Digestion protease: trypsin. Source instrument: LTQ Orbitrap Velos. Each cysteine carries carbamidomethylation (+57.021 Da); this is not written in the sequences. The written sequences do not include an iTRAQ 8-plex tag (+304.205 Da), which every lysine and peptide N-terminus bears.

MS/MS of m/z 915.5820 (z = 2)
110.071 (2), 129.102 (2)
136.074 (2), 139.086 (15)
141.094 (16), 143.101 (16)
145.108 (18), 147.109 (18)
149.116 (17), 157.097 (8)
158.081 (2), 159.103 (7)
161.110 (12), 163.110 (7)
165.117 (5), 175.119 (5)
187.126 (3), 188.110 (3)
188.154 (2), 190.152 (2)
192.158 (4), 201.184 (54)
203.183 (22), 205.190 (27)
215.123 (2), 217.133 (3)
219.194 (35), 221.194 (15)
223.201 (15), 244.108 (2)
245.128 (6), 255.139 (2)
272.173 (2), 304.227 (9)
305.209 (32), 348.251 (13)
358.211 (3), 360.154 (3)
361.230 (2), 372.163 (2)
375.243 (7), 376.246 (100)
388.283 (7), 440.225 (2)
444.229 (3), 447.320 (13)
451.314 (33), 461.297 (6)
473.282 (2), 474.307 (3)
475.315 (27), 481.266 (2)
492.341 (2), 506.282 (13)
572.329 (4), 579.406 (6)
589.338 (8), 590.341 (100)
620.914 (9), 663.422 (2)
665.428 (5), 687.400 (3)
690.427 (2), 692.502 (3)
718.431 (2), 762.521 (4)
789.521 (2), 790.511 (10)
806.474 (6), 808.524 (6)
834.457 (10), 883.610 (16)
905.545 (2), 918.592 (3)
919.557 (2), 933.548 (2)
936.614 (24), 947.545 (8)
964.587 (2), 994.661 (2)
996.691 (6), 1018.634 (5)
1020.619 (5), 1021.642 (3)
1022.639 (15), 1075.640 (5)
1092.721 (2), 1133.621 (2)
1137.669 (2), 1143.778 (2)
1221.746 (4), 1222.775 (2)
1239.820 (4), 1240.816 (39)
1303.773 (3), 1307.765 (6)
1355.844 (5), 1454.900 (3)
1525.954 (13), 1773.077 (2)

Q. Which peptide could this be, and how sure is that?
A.
1. AVDPFLKK, probability 99%

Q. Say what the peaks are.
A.
mz,ion
451.314,y1
883.610,y2
996.691,y3
1143.778,y4
1240.816,y5
620.914,y5 2+
1355.844,y6
1454.900,y7
376.246,b1
475.315,b2
590.341,b3
687.400,b4
834.457,b5
947.545,b6
690.427,b7 2+
572.329,b3-H2O
348.251,a1
447.320,a2
358.211,PFL internal
360.154,DPF internal
790.511,PFLK internal
305.209,cleaved tag

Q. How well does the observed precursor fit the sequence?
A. By calculation the m/z is 915.5844, which means an error of -2.6 ppm.